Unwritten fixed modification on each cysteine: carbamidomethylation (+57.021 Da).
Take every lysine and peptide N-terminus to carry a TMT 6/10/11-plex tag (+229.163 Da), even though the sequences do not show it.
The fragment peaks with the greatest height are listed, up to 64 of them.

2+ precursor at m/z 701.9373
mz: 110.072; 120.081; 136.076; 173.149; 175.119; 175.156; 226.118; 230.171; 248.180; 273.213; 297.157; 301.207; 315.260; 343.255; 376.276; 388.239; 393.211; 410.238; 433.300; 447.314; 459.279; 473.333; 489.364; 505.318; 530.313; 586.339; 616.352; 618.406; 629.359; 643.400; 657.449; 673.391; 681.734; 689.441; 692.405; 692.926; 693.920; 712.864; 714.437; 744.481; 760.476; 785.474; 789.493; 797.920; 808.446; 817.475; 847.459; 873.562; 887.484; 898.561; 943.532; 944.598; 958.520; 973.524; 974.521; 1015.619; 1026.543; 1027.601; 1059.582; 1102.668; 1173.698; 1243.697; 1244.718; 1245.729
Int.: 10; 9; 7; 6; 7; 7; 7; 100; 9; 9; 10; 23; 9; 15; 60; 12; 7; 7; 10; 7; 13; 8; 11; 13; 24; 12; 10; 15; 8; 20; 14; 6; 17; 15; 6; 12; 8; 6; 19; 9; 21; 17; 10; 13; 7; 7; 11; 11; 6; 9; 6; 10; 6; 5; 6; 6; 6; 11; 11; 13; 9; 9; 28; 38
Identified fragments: y1 +K (376.276) | y2 +E (505.318) | y3 +L (618.406) | y4 +A (689.441) | y5 +A (760.476) | y6 +L (873.562) | y7 +A (944.598) | y9 +SA (1102.668) | b1 +A (301.207) | b2 +S (388.239) | b3 +A (459.279) | b4 +A (530.313) | b5 +L (643.400) | b6 +A (714.437) | b7 +A (785.474) | b8 +L (898.561) | b9 +E (1027.601) | a1 (273.213) | precursor-H2O²⁺ (692.926) | intact tag (230.171)
Rank 1: ASAALAALEK (99%)
Theoretical neutral mass: 1401.8597 Da; Error: +0.2 ppm; Explained intensity: 50%; Backbone bonds with an ion: 9 of 9; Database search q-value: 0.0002; Protein match: Spermatid perinuclear RNA-binding protein (Strbp, A0ABK0M762); Protein's organism: Rattus norvegicus; Precursor neutral mass: 1401.860 Da; Stretches of unproven order: none

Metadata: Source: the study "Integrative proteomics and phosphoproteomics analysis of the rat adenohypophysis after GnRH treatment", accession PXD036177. The sample was prepared from Rattus norvegicus. Sample details: material: adenohypophysis; multiplexed conditions: negative control and GnRH (gonadorelin) treated. Cleaved with trypsin. Acquired on Q Exactive HF with HCD.